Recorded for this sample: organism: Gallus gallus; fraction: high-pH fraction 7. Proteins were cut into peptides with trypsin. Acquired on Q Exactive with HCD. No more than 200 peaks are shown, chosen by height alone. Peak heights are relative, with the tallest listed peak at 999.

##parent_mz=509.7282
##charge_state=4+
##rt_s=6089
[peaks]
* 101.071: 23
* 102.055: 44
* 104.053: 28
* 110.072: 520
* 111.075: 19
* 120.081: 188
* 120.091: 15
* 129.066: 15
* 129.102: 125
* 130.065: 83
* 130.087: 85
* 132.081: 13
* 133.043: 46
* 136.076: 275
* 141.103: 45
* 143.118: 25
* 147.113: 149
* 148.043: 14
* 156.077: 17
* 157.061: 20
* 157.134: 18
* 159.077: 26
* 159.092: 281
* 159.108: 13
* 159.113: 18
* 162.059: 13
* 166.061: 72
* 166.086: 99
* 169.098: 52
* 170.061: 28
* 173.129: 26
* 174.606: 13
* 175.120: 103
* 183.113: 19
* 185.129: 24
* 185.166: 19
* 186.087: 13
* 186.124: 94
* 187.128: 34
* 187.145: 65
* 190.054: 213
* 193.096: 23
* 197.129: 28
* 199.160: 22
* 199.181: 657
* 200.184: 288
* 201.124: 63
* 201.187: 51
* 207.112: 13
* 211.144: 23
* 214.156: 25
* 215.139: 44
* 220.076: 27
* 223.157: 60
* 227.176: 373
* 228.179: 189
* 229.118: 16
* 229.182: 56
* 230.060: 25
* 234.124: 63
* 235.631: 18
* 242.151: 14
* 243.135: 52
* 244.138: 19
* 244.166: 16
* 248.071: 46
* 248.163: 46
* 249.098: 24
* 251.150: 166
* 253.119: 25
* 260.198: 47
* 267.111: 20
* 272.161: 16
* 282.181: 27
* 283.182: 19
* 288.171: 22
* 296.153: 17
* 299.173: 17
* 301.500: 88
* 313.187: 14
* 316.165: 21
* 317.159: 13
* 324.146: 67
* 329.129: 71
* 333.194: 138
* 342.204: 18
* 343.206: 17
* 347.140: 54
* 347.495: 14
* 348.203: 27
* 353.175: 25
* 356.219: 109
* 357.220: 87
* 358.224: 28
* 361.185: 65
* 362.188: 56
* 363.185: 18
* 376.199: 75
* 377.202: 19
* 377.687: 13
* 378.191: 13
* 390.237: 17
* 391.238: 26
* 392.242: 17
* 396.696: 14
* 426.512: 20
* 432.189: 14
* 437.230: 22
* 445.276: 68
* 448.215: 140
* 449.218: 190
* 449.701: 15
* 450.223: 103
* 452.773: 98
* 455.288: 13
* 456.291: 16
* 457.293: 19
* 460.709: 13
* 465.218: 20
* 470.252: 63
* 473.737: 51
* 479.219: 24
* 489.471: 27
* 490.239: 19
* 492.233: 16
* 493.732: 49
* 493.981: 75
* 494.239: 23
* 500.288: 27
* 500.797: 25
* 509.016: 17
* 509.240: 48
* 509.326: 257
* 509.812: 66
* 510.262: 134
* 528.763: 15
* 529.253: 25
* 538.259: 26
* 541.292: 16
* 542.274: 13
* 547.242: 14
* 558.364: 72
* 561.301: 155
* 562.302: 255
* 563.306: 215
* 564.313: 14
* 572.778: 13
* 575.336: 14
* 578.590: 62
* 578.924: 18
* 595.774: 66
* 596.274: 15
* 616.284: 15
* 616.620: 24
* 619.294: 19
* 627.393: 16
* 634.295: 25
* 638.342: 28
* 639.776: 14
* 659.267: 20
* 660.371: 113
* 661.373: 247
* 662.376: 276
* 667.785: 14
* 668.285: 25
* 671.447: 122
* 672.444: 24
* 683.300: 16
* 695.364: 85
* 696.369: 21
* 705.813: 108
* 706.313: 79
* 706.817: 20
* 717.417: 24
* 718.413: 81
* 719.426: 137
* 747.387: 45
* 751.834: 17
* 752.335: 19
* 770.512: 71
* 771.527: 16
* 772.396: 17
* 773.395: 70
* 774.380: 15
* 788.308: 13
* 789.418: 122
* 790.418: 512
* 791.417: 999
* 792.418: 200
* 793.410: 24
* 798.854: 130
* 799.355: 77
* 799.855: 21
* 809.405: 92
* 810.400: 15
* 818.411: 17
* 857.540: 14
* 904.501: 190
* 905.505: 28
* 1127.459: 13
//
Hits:
- [Acetyl]-M[Oxidation]LHWGYDEHNGPAHWK - very strong
Calculated monoisotopic mass: 2034.8795 Da | Error: +2.0 ppm | From protein: Carbonic anhydrase (CA13, A0A1D5NX31) | Observed mass: 2034.884 Da
Ion assignments:
imm. E 102.055
imm. M 104.053
imm. H 110.072
imm. H iso1 111.075
y1-H2O 129.102
y1-NH3 130.087
imm. Y 136.076
y1 147.113
imm. W 159.092
a1 162.059
b1 190.054
y3++ 235.631
y2 333.194
b3-CH4SO 376.199
b3-CH4SO iso1 377.202
y7-NH3++ 396.696
int(LHW) 437.230
y8-NH3++ 465.218
y3 470.252
y8++ 473.737
int(PAHW) 492.233
precursor-CH4SO++++ 493.732
precursor-CH4SO++++ iso1 493.981
y9-H2O++ 529.253
y9++ 538.259
y4 541.292
y14+++ 578.590
y14+++ iso1 578.924
y10++ 595.774
y10++ iso1 596.274
y15+++ 616.284
y15+++ iso1 616.620
y5 638.342
b5 683.300
y6 695.364
y6 iso1 696.369
y12++ 705.813
y12++ iso1 706.313
y12++ iso2 706.817
y13++ 798.854
y13++ iso1 799.355
y13++ iso2 799.855
y7 809.405